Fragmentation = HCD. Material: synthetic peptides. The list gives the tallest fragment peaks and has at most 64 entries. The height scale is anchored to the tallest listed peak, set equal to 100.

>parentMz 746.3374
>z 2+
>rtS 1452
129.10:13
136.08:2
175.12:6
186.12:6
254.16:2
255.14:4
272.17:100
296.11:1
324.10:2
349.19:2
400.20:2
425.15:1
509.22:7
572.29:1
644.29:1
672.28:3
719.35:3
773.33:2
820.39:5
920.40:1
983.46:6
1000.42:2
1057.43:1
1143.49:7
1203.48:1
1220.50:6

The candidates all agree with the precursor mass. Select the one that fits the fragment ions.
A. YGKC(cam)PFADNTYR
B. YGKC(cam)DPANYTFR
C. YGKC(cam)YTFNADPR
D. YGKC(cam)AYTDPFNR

Best fit: C

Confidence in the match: high, 99%
Interpreted peaks: 136.08 -> Y immonium, 175.12 -> y1, 186.12 -> int. GK, 254.16 -> y2-H2O, 255.14 -> y2-NH3, 272.17 -> y2, 296.11 -> int. C(cam)Y-CO, 324.10 -> int. C(cam)Y, 349.19 -> b3, 425.15 -> int. C(cam)YT, 509.22 -> b4, 644.29 -> a5, 672.28 -> b5, 719.35 -> y6, 773.33 -> b6, 820.39 -> y7, 920.40 -> b7, 983.46 -> y8, 1143.49 -> y9, 1203.48 -> b10-NH3, 1220.50 -> b10